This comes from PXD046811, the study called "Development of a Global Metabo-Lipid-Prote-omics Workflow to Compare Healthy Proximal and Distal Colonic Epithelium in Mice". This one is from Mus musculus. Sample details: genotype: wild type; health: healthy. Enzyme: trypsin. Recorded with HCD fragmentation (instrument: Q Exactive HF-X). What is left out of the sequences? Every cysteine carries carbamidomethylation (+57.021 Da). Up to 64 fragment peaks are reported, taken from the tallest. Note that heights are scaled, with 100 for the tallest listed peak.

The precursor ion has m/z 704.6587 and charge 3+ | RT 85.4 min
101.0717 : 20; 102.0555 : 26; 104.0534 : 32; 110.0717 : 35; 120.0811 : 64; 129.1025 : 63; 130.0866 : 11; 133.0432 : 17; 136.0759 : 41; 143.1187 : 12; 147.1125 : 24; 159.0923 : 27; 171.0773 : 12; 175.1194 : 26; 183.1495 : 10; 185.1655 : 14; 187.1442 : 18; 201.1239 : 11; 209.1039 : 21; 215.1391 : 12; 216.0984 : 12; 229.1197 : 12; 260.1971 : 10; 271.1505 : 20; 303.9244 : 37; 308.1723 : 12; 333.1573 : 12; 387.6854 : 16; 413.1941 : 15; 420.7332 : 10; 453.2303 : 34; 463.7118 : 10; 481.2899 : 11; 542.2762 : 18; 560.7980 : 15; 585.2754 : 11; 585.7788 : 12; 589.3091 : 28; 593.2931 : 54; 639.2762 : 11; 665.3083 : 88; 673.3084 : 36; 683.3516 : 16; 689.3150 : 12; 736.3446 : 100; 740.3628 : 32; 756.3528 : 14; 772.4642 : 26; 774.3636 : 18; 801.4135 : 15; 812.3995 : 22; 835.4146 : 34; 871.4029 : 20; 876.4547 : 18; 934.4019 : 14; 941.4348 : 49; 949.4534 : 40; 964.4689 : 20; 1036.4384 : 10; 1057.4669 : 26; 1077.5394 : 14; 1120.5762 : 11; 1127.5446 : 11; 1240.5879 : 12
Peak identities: y1 (175.12), y3 (453.23), y5 (665.31), y5++ (333.16), y6 (736.34), y7 (835.41), y8 (949.45), b2 (209.10), b3 (308.17), b5 (542.28), b6 (673.31), b7 (774.36), b7++ (387.69), b8 (934.40), b11++ (639.28), b7-H2O (756.35), Imm-Q (101.07), Imm-M (104.05), Imm-H (110.07), Imm-F (120.08), Imm-C(cam) (133.04)
Possible identities:
1. HAVSFMTCTQNVAPDMFR, 90%
Modified residues: only the fixed ones; Error: +7.4 ppm; Order not fixed by the main ion series: H1-A2, S4-F5, T9-Q10, P14-D15, M16-F17